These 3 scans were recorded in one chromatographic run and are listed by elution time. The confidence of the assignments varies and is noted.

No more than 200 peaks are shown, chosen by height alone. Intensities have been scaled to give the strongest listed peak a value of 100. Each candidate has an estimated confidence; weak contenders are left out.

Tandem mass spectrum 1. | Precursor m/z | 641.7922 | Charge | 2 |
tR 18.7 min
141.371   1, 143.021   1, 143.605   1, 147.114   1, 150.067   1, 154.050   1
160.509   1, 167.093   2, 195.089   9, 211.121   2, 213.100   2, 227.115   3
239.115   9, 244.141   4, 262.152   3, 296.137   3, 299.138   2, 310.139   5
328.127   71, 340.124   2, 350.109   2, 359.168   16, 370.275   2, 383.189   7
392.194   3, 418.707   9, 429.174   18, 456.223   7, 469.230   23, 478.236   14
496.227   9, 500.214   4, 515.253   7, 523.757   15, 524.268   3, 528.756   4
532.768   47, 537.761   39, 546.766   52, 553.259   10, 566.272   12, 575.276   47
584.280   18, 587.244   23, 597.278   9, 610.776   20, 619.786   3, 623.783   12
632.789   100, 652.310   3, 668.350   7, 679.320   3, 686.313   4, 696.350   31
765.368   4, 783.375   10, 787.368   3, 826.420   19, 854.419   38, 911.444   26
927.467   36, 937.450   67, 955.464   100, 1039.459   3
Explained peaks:
328.127: y3 +HGD
429.174: y4 +T
500.214: y5 +A
587.244: y6 +S
686.313: y7 +V
787.368: y8 +T
1039.459: y10 +DH
244.141: b2 +SR
359.168: b3 +D
496.227: b4 +H
597.278: b5 +T
696.350: b6 +V
783.375: b7 +S
392.194: b7++
854.419: b8 +A
955.464: b9 +T
478.236: b9++
546.766: b10++ +H
575.276: b11++ +G
227.115: b2-NH3
679.320: b6-NH3
765.368: b7-H2O
383.189: b7-H2O++
418.707: b8-H2O++
937.450: b9-H2O
469.230: b9-H2O++
537.761: b10-H2O++
566.272: b11-H2O++
668.350: a6
826.420: a8
927.467: a9
632.789: precursor-H2O++
167.093: HG-CO internal
195.089: HG internal
211.121: HT-CO internal
239.115: HT internal
296.137: THG internal
Peptide matches: {"SRDHTVSATHGD": "confident, 99%"}
Theoretical neutral mass: 1281.5698 Da
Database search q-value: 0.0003

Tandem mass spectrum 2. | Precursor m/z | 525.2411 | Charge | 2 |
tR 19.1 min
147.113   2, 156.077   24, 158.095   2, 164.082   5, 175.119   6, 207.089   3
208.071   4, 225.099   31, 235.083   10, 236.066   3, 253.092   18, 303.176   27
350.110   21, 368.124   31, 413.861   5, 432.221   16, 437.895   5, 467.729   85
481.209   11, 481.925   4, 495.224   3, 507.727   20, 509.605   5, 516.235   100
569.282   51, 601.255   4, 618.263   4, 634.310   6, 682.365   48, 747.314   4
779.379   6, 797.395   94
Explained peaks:
175.119: y1 +R
303.176: y2 +Q
432.221: y3 +E
569.282: y4 +H
682.365: y5 +L
797.395: y6 +D
467.729: y7++ +H
253.092: b2 +N(deam)H
368.124: b3 +D
481.209: b4 +L
618.263: b5 +H
747.314: b6 +E
158.095: y1-NH3
779.379: y6-H2O
235.083: b2-H2O
236.066: b2-NH3
350.110: b3-H2O
225.099: a2
516.235: precursor-H2O++
495.224: DLHE internal
Peptide matches: {"N(deam)HDLHEQR": "confident, 99%"}
Theoretical neutral mass: 1048.4686 Da
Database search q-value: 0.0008

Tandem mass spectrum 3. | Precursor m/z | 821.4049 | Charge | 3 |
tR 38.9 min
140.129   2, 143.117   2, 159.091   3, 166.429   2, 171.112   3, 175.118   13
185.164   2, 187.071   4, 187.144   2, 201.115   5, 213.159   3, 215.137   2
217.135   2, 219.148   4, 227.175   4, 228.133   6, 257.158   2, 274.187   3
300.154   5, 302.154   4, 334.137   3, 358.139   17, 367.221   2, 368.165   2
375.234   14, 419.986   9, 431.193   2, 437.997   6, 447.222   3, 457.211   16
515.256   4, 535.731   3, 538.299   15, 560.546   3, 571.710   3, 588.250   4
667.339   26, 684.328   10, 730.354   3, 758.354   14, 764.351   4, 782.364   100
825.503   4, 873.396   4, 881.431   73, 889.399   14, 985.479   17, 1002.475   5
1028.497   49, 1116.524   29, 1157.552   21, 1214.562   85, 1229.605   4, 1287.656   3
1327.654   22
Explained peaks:
175.118: y1 +R
274.187: y2 +V
375.234: y3 +T
538.299: y4 +Y
667.339: y5 +E
782.364: y6 +D
881.431: y7 +V
1028.497: y8 +F
1157.552: y9 +E
1214.562: y10 +G
1327.654: y11 +L
1002.475: y17++
1116.524: y19++ +PM
228.133: b3 +AGV
684.328: b7
985.479: b10 +MGL
257.158: y2-NH3
764.351: y6-H2O
143.117: GL-CO internal
171.112: GL internal
187.071: GE internal
300.154: LGE internal
302.154: MGL internal
334.137: GEF internal
358.139: PME internal
447.222: LGEF internal
457.211: VPME internal
588.250: PMEVM internal
Peptide matches: {"AGVPMEVMGLM(ox)LGEFVDEYTVR picked at isotope +3": "likely, 80%", "AGVPMEVM(ox)GLMLGEFVDEYTVR picked at isotope +3": "unlikely, 5%"}
Positional isomers that this scan does not fully resolve.

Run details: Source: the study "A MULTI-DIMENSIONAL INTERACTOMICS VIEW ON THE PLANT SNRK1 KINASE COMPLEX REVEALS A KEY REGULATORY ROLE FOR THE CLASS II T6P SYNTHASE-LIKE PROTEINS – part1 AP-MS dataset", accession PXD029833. Sample origin: Arabidopsis thaliana. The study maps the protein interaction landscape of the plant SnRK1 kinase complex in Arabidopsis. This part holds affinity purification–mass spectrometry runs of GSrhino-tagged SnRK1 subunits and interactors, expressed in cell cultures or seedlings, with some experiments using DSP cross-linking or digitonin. Protease for the digest: trypsin.